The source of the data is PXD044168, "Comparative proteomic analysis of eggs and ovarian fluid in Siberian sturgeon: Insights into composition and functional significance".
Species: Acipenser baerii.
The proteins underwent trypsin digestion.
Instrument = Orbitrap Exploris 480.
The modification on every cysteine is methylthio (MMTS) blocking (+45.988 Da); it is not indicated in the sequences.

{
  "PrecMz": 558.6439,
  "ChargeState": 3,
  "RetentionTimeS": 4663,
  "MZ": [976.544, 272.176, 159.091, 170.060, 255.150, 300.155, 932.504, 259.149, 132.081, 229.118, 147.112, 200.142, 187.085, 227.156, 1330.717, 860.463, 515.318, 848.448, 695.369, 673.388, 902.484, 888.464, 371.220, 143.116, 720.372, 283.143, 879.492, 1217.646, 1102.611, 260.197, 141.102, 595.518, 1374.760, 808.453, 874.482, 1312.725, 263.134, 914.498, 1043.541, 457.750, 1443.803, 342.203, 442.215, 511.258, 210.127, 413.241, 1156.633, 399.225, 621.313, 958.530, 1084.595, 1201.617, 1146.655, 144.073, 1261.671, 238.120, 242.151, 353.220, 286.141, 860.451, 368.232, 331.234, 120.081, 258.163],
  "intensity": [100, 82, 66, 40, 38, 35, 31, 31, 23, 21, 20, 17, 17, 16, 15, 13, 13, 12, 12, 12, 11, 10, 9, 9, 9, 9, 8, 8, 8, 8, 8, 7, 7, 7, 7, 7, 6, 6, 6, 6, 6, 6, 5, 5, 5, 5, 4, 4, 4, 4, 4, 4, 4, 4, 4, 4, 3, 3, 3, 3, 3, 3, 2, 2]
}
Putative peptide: no reliable match